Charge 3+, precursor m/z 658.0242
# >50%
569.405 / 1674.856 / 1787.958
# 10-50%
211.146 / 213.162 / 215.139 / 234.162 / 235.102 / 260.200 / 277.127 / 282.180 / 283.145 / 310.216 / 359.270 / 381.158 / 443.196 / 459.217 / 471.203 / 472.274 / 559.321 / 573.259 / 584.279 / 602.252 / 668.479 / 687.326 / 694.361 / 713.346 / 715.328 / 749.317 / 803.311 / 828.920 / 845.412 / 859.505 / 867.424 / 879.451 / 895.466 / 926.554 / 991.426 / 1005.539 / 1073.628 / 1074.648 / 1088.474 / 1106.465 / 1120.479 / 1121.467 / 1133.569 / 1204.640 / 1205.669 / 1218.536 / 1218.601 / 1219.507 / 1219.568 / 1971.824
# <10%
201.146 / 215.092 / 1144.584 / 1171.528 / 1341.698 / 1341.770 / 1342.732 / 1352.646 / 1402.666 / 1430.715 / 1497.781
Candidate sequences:
1. ALIGFEHMFEEVPIVIK (very high)
Calculated mass: 1971.0540 Da; Precursor mass error: -1.6 ppm; Intensity explained: 35%; Backbone bonds with an ion: 9 of 16; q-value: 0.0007; Observed mass: 1971.051 Da
Peaks accounted for:
ion	m/z
y2	260.200
y3	359.270
y5	569.405
y6	668.479
y8	926.554
y9	1073.628
y11	1341.698
y14	1674.856
y15	1787.958
y14-H2O++	828.920
VPI internal	310.216
GFEH internal	471.203

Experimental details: Source species: Oncorhynchus mykiss. Posterior intestinal mucosa scraped, pooled from 3 fish, lysed in urea/thiourea/CHAPS buffer, FASP digestion with trypsin/Lys-C, iRT peptides spiked; microflow C18 LC on TripleTOF 5600+, information-dependent acquisition (Top-40) for library, SWATH for quantification. The sample: material: posterior intestinal mucosa; treatment: mock exposure (sterile tryptic soya broth); time: 3 days post exposure; extract: FASP tryptic digest. The sample was digested using trypsin. The data come from TripleTOF 5600.